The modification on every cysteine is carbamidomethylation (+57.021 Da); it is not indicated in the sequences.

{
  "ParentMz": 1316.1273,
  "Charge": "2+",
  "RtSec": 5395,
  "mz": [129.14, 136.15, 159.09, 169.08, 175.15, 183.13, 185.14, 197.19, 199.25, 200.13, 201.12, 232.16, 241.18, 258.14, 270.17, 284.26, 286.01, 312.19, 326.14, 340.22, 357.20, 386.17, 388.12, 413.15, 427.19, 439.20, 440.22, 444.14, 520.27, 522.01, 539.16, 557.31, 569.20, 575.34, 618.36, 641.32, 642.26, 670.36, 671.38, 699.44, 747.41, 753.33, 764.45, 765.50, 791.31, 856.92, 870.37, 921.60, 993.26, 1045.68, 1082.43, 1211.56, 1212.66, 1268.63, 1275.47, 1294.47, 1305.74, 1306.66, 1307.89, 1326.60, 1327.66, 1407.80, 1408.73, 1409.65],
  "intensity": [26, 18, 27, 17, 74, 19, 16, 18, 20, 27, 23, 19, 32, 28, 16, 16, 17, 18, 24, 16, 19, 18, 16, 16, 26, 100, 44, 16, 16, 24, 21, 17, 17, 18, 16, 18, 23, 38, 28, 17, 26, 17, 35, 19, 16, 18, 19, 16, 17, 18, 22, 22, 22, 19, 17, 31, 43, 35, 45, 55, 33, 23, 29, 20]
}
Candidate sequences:
1) TRWPEPETVDDWGQGIPLDYTR [0.90]
Modified residues: none | Monoisotopic mass: 2630.2401 Da | Matched intensity: 39% | Bond coverage: 8 of 21 | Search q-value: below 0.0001 | From protein: Epoxide hydrolase (MSMEI_5509, I7GFL3) | Position in protein: 28-49 | Protein's organism: Mycolicibacterium smegmatis
Matched peaks: {"439.20": "y3", "175.15": "y1", "1326.60": "b11", "1305.74": "y11", "670.36": "b5", "1306.66": "y11 iso1", "764.45": "y6", "1327.66": "b11 iso1", "241.18": "b2-NH3", "258.14": "b2", "159.09": "W immonium", "747.41": "y6-NH3", "427.19": "b3-NH3", "1211.56": "b10", "765.50": "y6 iso1", "136.15": "Y immonium", "444.14": "b3"}

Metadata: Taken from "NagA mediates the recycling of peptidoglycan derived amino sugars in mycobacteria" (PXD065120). Sample species: Mycolicibacterium smegmatis. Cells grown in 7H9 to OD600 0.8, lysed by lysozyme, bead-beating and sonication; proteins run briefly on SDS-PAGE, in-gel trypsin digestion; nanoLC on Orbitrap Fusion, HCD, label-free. Conditions of this sample: material: whole cells; medium: Middlebrook 7H9; time: mid-exponential phase (OD600 0.8); genotype: nagA deletion mutant. Digestion: trypsin. Spectrometer: Orbitrap Fusion. Fragments were measured at unit resolution, so match them within 0.5 m/z.